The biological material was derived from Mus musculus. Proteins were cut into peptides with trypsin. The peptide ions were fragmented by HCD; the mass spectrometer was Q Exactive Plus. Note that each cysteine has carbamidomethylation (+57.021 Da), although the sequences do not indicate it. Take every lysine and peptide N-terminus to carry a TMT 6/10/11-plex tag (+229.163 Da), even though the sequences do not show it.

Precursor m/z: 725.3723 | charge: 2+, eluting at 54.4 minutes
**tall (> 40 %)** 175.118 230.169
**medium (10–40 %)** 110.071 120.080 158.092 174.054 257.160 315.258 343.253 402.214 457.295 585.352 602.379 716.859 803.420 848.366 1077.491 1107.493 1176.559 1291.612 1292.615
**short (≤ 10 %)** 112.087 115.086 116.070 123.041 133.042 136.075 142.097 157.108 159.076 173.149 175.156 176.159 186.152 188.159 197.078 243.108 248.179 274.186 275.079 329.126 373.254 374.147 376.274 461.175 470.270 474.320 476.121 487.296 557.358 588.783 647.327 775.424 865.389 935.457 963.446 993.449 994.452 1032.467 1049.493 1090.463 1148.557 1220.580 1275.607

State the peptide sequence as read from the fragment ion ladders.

Given a precursor m/z of 725.3723 and a charge of 2+, the neutral mass equals 1448.730 Da.

Start at 19.018 (water plus a proton) and follow the y series from the C-terminus:
y1 175.118: +156.100 = R
y2 274.186: +99.068 = V
y3 373.254: +99.068 = V
y4 487.296: +114.042 = N
y5 647.327: +160.031 = C(+57.02)
y? 865.389: +218.062 = a gap that may be A + M(+15.99), or M + S (this step gives no order)
y? 993.449: +128.060 = Q
y? 1107.493: +114.044 = N
Taking the last y ion from MH+ leaves 342.24 = L/I with the terminal +229.16

b ions in order from the N-terminus, measured from a proton (1.007):
b1 343.253: +342.246 = L/I with the terminal +229.16
b2 457.295: +114.042 = N
b3 585.352: +128.057 = Q
b? 803.420: +218.068 = a gap that may be A + M(+15.99), or M + S (this step gives no order)
b? 963.446: +160.026 = C(+57.02)
b? 1077.491: +114.045 = N
b? 1176.559: +99.068 = V
Interval from the last b ion to the full peptide (MH+ less H2O): 255.17 = a gap that may be R + V (this step gives no order)

Sequence with mass gaps: LNQ(218.068 Da)CNVVR. L stands for leucine or isoleucine, which have the same mass.

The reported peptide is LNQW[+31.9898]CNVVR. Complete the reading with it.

218.068 Da is W[+31.9898], whose residues add up to 218.069.
Total: 1448.740 Da calculated, 1448.730 Da from the precursor.

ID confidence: good, 90%
Ions assigned: 230.169 is cleaved tag, 175.118 is y1, 848.366 is y6-NH3, 343.253 is b1, 315.258 is a1, 1077.491 is b6, 1107.493 is y8, 457.295 is b2, 585.352 is b3, 803.420 is b4, 158.092 is y1-NH3, 716.859 is prec-NH3(2+), 1176.559 is b7, 257.160 is y2-NH3, 275.079 is internal CN, 647.327 is y5, 274.186 is y2, 963.446 is b5, 470.270 is y4-NH3, 133.042 is imm(C(cam)), 373.254 is y3, 557.358 is a3, 243.108 is internal NQ, 487.296 is y4, 775.424 is a4, 1148.557 is a7, 1090.463 is y8-NH3, 157.108 is y1-H2O, 994.452 is y7 13C, 935.457 is a5, 461.175 is internal NQW[+31.9898], 1049.493 is a6, 993.449 is y7, 112.087 is imm(R-NH3), 374.147 is internal CNV, 865.389 is y6